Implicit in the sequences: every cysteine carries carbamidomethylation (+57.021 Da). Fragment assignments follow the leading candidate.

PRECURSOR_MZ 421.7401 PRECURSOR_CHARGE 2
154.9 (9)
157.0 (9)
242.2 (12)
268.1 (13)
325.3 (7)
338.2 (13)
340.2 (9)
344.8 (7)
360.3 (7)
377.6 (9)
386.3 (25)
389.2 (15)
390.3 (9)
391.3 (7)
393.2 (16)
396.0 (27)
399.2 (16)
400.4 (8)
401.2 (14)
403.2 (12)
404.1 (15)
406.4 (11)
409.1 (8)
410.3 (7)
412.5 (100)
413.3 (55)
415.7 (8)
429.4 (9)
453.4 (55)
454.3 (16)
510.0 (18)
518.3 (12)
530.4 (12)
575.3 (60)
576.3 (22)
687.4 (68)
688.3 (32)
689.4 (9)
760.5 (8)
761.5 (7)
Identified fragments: precursor-H2O++ (412.5) | y5 (575.3) | y5 iso1 (576.3) | y7++ (393.2) | y3 (389.2) | b3 (268.1) | y4 (518.3) | b2 (154.9) | b4 (325.3) | y6++ (344.8)
ID: GPLGELTR
Match confidence: 0.99
PTMs: none | Molecular formula: C36H63N11O12 | Theoretical neutral mass: 841.4658 Da | Error: -0.1 ppm | Share of listed intensity explained: 34% | Precursor neutral mass: 841.466 Da

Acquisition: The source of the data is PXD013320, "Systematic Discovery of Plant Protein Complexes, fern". This one is from Ceratopteris richardii. Conditions of this sample: run type: fraction series; material: frond extract; extract: native extract, size exclusion chromatography. Protein cleavage by trypsin. The mass spectrometer was Orbitrap Fusion. Expect fragment mass errors of up to 0.5 m/z.